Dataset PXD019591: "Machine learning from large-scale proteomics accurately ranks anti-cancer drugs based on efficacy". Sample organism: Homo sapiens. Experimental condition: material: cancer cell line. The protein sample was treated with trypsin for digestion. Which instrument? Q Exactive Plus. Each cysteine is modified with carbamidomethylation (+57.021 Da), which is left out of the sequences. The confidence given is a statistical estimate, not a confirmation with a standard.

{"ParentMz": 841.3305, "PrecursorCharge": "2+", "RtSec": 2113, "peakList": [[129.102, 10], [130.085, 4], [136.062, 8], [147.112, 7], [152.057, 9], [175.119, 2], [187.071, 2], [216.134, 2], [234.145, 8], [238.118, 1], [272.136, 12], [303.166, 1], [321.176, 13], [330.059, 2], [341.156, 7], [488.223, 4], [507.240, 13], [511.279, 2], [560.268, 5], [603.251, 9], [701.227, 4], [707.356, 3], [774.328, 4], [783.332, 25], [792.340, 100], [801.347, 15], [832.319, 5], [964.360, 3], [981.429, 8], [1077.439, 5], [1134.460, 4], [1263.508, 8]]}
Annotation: precursor-H3PO4++ = 792.340, y3+ = 321.176, y5+ = 507.240, b2+ = 272.136, y1-H2O+ = 129.102, b5-H3PO4+ = 603.251, b11-H3PO4+ = 1263.508, y2+ = 234.145, y9+ = 981.429, y1+ = 147.112, b3-H3PO4+ = 341.156, b9-H3PO4+ = 1077.439, precursor-H2O++ = 832.319, b4-H3PO4+ = 488.223, b5+ = 701.227, b10-H3PO4+ = 1134.460, y1-NH3+ = 130.085, b8-H3PO4+ = 964.360, y7+ = 707.356, y2-H2O+ = 216.134, internal-GE = 187.071, y3-H2O+ = 303.166
Top hit: RDS(+79.97)FDNCSLGESSK
Probability: 0.99
Mods: phosphorylation on S3
Chemical formula: C63H101N20O30PS
Calculated monoisotopic mass: 1680.6451 Da
Mass error: +0.8 ppm
Explained intensity: 76%
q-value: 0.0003
Taxon: Homo sapiens
Measured neutral mass: 1680.646 Da
Stretches of unproven order: R1-D2, S3-D5, N6-C7, S8-L9, G10-E11